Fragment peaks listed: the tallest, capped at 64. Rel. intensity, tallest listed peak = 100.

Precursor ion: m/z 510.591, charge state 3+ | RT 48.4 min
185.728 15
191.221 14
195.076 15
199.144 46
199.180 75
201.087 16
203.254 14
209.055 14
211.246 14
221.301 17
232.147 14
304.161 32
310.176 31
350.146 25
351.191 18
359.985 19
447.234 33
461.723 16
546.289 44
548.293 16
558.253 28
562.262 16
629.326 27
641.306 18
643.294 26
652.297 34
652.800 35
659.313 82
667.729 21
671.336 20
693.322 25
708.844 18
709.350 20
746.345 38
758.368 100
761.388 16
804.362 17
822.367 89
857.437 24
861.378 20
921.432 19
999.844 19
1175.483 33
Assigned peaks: 199.180 is a(2), 310.176 is y(2), 350.146 is internal PDH, 447.234 is y(3), 562.262 is y(4), 641.306 is y(5)-H2O, 643.294 is y(11)-H2O++, 652.297 is y(11)++, 652.800 is y(11)++ iso1, 659.313 is y(5), 708.844 is y(12)++, 709.350 is y(12)++ iso1, 746.345 is y(6), 861.378 is y(7), 1175.483 is y(10)
Match: ILKAENDSPDHYK
Chance of being right: 99%
Chemical formula: C67H104N18O23
Explained intensity: 41%
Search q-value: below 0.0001
Measured neutral mass: 1528.751 Da
Another precursor seems to contribute: VVEM[Oxidation]IEER/2 at m/z 510.76, with 199.144 is b(2), 304.161 is y(2), 546.289 is y(4), 693.322 is y(5), 822.367 is y(6), 921.432 is y(7)

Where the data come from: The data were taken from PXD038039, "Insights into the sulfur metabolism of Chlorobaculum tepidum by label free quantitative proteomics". The biological source of the sample is Chlorobaculum tepidum TLS. Experimental condition: material: whole cell lysate; time: 20 hours post incubation. Proteins were proteolysed with trypsin. Fragmentation method: HCD.